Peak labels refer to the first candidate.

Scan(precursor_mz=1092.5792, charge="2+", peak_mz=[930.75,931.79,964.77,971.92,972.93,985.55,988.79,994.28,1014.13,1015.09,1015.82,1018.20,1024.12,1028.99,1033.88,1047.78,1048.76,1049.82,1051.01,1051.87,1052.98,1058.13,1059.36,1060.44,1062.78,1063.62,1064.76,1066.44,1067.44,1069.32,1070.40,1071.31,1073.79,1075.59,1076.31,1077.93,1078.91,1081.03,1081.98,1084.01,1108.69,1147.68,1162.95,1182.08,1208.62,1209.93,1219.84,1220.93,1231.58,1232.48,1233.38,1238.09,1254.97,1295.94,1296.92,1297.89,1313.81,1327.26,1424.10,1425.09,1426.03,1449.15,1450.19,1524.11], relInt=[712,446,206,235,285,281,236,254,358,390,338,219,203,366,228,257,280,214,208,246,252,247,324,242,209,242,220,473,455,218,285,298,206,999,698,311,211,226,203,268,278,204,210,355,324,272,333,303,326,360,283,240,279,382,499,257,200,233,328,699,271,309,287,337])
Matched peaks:
930.75,y7
931.79,y7 M+1
1295.94,y10
1028.99,y17^2
1424.10,y11
1208.62,y9
1254.97,b11
1084.01,p-18^2
1073.79,b10-18
Peptide call: QLYSGLVQSDYPFLWVIR - 0.90
Modified residues: none
Molecular formula: C105H154N24O27
Precursor mass error: +1.1 ppm
Bonds covered: 5 of 17
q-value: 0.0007
Neutral mass: 2183.144 Da
Residues whose order the peaks leave open: L2-V7, D10-Y11, P12-R18

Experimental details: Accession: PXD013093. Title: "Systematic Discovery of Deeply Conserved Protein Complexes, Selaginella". Sample: Selaginella moellendorffii. Peptides were produced with trypsin as the protease. The peptides were measured on Orbitrap Fusion Lumos. The fragment scans are low resolution (about ±0.5 m/z).